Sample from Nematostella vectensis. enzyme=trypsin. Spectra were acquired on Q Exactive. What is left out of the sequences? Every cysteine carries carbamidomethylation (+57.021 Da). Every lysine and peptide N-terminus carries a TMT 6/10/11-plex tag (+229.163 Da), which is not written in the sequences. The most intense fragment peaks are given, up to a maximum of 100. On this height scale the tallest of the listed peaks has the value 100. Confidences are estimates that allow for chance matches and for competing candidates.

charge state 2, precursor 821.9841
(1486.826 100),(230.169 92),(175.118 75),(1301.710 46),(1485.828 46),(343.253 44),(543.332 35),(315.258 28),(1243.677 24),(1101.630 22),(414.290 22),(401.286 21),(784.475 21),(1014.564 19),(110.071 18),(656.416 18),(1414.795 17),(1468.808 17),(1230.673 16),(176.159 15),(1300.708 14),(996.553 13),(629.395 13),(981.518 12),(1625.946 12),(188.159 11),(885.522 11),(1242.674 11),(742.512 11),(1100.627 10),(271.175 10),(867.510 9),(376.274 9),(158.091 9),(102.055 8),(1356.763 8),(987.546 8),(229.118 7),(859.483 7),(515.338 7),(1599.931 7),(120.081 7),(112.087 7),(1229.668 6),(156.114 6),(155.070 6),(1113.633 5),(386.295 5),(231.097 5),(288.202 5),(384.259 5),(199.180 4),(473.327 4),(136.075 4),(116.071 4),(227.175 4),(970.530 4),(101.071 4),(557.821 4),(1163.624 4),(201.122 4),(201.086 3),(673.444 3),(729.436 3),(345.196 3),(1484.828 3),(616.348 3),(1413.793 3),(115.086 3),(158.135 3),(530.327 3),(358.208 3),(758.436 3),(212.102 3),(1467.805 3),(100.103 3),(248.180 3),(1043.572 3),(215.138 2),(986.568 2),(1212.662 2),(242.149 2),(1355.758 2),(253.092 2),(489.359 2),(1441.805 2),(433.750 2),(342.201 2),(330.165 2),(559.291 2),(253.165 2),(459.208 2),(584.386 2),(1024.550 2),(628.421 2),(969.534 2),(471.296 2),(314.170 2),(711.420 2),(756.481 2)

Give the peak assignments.
y1 +R 175.118
y2 +L 288.202
y3 +L 401.286
y4 +E 530.327
y5 +V 629.395
y6 +E 758.436
y7 +T 859.483
y8 +Q 987.546
y9 +L 1100.627
y10 +E 1229.668
y11 +A 1300.708
b1 +L 343.253
b2 +A 414.290
b3 +E 543.332
b4 +L 656.416
b5 +Q 784.475
b6 +T 885.522
b7 +E 1014.564
b8 +V 1113.633
b9 +E 1242.674
b10 +L 1355.758
y1-NH3 158.091
y2-NH3 271.175
y3-NH3 384.259
y8-H2O 969.534
b6-H2O 867.510
b7-H2O 996.553
a1 315.258
a2 386.295
a3 515.338
a4 628.421
a5 756.481
a7 986.568
internal-LL-CO 199.180
internal-AE 201.086
internal-EV-CO 201.122
internal-LL 227.175
internal-EV 229.118
internal-TE 231.097
internal-LQ 242.149
internal-AEL 314.170
internal-TEV 330.165
internal-VEL 342.201
internal-TEVE 459.208
imm. Q 101.071
imm. E 102.055
imm. R-NH3 112.087
tag ion 230.169

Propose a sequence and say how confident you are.
LAELQTEVELLR
Assignment confidence: 99%